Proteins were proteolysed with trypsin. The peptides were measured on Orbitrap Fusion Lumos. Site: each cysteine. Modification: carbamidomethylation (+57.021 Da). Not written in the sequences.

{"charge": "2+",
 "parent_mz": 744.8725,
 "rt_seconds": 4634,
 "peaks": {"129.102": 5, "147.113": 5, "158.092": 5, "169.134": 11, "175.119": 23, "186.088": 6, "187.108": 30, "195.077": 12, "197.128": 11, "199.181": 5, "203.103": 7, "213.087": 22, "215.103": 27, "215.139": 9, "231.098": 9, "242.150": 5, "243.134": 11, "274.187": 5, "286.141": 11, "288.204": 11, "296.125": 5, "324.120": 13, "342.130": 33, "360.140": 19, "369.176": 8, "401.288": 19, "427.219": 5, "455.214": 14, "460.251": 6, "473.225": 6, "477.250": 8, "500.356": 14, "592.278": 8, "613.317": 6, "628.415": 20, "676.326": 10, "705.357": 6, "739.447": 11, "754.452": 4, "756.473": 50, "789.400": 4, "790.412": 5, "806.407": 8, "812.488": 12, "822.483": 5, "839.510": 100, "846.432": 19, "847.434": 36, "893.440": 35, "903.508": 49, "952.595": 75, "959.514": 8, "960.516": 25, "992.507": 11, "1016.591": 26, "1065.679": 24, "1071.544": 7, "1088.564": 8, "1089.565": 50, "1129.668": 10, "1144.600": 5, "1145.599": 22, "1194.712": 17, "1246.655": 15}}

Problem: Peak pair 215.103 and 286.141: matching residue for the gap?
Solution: Spacing 71.038 -> alanine (A), residue mass 71.037.

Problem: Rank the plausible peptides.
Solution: DVANPVSTLDCAVK - 99%

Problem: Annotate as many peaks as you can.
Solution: 129.10 [y1-H2O], 147.11 [y1], 187.11 [a2], 215.10 [b2], 286.14 [b3], 477.25 [y4], 592.28 [y5], 705.36 [y6], 806.41 [y7], 893.44 [y8], 992.51 [y9], 1071.54 [y10-H2O], 1089.57 [y10]
Probable second peptide in the scan: ETELIM[Oxidation]QQVLLR (2+, m/z 744.91): 175.12 [y1], 231.10 [b2], 288.20 [y2], 360.14 [b3], 401.29 [y3], 473.23 [b4], 500.36 [y4], 628.42 [y5], 756.47 [y6], 903.51 [y7], 1016.59 [y8]